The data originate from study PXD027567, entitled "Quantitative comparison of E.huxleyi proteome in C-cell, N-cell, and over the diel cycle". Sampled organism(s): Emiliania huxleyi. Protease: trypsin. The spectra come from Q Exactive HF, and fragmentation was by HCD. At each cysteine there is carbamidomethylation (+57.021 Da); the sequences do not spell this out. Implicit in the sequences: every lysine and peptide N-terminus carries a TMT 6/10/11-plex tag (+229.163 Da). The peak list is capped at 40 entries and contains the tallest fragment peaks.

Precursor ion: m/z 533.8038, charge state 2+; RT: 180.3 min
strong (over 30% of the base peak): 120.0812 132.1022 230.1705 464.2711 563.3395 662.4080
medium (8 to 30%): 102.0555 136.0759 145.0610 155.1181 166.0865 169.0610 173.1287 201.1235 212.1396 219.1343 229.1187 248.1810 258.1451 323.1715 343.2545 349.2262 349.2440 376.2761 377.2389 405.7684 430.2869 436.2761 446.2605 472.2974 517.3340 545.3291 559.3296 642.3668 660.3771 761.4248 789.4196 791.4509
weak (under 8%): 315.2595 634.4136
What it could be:
1. FSVVEGSL - 99%
Modified residues: only the fixed ones | Formula: C46[13C]4H80N9[15N]O15 | Monoisotopic mass: 1065.5909 Da | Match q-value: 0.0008 | From protein: Phospholipase B-like (EHUX00137_LOCUS28662, A0A7S3SXJ2) | Position in protein: 268-275 | Protein's organism: Emiliania huxleyi | Neutral mass: 1065.593 Da | Order not fixed by the main ion series: none
Peak annotations: 102.0555 is imm E | 120.0812 is imm F | 132.1022 is y1 | 145.0610 is int GS | 201.1235 is y2-H2O | 219.1343 is y2 | 229.1187 is int VE | 230.1705 is intact tag | 258.1451 is y3-H2O | 349.2440 is a1 | 377.2389 is b1 | 436.2761 is a2 | 446.2605 is b2-H2O | 464.2711 is b2 | 545.3291 is b3-H2O | 563.3395 is b3 | 634.4136 is a4 | 662.4080 is b4 | 791.4509 is b5